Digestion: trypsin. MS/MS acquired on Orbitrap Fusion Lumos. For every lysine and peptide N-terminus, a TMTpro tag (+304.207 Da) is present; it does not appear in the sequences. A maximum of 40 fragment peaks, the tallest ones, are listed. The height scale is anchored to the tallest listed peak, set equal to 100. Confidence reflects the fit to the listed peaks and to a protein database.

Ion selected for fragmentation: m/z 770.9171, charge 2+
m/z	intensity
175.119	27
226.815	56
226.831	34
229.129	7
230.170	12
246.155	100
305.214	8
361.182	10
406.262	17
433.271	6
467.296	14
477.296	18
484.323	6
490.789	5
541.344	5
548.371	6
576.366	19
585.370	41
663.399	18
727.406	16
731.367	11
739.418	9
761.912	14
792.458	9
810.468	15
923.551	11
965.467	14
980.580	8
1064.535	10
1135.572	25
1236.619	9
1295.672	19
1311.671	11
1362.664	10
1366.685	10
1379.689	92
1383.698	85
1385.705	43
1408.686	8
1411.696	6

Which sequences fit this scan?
{"TAVSFLGAEDAR": "confident"}

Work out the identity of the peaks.
175.119,y1
229.129,y2-NH3
246.155,y2
305.214,whole tag
361.182,y3
406.262,b1
477.296,b2
548.371,a3
576.366,b3
663.399,b4
731.367,y7
761.912,parent-H2O^2
792.458,b5-H2O
810.468,b5
923.551,b6
965.467,y9
980.580,b7
1064.535,y10
1135.572,y11
1295.672,b10

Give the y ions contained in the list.
y1, y2, y3, y7, y9, y10 and y11.

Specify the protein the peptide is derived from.
Citrate synthase (cit, Q6MK98), residues 112 to 123.

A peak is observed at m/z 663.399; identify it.
Ion: b4. m/z: 663.399. Corresponds to the first 4 residues (TAVS), charge 1+.

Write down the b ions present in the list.
b1, b2, b3, b4, b5, b6, b7 and b10.